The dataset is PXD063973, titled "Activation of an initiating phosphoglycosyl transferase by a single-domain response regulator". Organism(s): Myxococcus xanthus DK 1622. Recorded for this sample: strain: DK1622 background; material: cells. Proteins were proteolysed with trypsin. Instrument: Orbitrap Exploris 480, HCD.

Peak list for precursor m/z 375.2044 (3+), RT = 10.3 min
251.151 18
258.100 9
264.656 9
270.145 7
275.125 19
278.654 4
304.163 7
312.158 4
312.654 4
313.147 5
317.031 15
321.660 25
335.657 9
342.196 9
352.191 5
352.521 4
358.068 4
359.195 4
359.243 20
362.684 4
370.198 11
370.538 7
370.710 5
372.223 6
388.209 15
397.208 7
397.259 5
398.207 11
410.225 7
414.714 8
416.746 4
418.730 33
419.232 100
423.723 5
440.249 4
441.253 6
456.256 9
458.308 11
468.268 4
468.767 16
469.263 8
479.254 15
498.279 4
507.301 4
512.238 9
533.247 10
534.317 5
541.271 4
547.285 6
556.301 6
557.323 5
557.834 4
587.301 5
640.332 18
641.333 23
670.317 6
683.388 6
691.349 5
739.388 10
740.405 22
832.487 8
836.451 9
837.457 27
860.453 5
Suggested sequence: STVPVKDSYK - 99%
Modifications: none; Calculated mass: 1122.5921 Da; Explained intensity: 16%; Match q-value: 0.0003; From protein: NAD glycohydrolase translocation F5/8 type C domain-containing protein (MXAN_2312, Q1D9Z1); Species: Myxococcus xanthus; Specificity: one end was not made by the enzyme; Residues whose order the peaks leave open: S1-T2, S8-K10
Ion assignments: 418.730 [y_7^2]; 640.332 [y_5]; 370.198 [y_6^2]; 739.388 [y_6]; 512.238 [y_4]; 836.451 [y_7]; 270.145 [b_3-18]; 397.208 [y_3]; 312.158 [y_5-17^2]; 468.268 [y_8^2]